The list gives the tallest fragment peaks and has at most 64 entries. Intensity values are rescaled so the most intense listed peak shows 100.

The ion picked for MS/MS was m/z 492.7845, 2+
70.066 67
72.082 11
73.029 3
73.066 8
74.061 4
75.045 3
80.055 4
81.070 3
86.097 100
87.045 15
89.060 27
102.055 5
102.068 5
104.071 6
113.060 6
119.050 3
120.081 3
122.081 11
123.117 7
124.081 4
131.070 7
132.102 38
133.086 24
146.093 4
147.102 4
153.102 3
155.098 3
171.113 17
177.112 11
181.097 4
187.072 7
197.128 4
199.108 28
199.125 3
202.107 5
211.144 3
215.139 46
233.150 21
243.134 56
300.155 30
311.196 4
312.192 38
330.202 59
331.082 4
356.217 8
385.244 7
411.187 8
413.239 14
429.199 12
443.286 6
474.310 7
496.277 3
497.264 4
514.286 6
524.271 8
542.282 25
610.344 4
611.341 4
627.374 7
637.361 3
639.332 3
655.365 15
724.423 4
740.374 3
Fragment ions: 70.066 imm P, 74.061 imm T, 86.097 imm L/I, 102.055 imm E, 132.102 y1+, 171.113 internal LG, 181.097 internal PT-H2O, 187.072 internal GE, 199.108 internal PT, 211.144 internal IP, 215.139 a2+, 233.150 y2+, 243.134 b2+, 300.155 internal ELG, 312.192 y3-H2O+, 330.202 y3+, 356.217 b3+, 385.244 a4+, 413.239 b4+, 429.199 internal ELGE, 443.286 y4+, 514.286 a5+, 524.271 b5-H2O+, 542.282 b5+, 611.341 y6-H2O+, 627.374 a6+, 637.361 b6-H2O+, 655.365 b6+, 724.423 y7-H2O+
Match: LELGEIPTL
Probability correct: 99%
Modified residues: none; Chemical formula: C45H77N9O15; Mass error: +0.5 ppm; Intensity explained: 74%; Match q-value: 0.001; Protein: S-phase kinase-associated protein 2 (SKP2, Q13309); Location: 354-362; Measured neutral mass: 983.554 Da; Order taken from the database: L1-E2

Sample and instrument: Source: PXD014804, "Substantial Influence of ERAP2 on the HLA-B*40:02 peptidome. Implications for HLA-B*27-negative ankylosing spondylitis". The sample was taken from Homo sapiens. Sample conditions: strain: HMy2.C1R transfected with HLA-B*40:02; material: B lymphoblastoid cells; extract: HLA class I-bound peptides (W6/32 immunoaffinity, acid elution). Undigested sample; no protease applied. Setup: Q Exactive, HCD.